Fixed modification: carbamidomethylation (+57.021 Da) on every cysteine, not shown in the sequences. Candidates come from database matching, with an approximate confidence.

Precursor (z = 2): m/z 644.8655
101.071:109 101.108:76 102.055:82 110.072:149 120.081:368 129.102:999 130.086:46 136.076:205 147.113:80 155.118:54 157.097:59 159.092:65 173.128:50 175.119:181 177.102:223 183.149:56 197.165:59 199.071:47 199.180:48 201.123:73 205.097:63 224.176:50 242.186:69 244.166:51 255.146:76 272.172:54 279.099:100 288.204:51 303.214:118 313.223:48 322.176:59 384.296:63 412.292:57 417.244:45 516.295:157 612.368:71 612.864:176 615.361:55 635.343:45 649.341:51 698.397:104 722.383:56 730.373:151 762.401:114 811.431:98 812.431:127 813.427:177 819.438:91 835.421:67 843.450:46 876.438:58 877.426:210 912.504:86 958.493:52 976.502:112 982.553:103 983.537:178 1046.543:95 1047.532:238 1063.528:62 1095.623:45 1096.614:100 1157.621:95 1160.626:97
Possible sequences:
#1 KLAVN(+0.98)M(+15.99)VPFPR, 85%
#2 something unlisted, 15%
Mods: deamidation on N5 and oxidation on M6
Molecular formula: C59H97N15O15S
Calculated monoisotopic mass: 1287.7009 Da
Mass error: +12.0 ppm
Bonds covered: 9 of 10
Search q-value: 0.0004
Precursor neutral mass: 1287.716 Da
Order not shown by the fragments: P8-F9
Peak assignments:
y1: 175.119
y2: 272.172
y4: 516.295
y5: 615.361
y6: 762.401
y7: 877.426
y8: 976.502
y9: 1047.532
y10: 1160.626
b2: 242.186
b3: 313.223
b4: 412.292
y2-17: 255.146
y6-64: 698.397
y7-64: 813.427
y9-64: 983.537
y10-64: 1096.614
b2-18: 224.176
a1: 101.108
a4: 384.296
prec-64^2+: 612.864
F immonium: 120.081

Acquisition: The origin of the sample is Homo sapiens. Experimental condition: material: anti-Flag immunoprecipitate from whole-cell lysate; extract: Flag affinity pull-down, SDS-PAGE gel bands. Cleavage enzyme: trypsin. Instrument and fragmentation method: Q Exactive HF, HCD.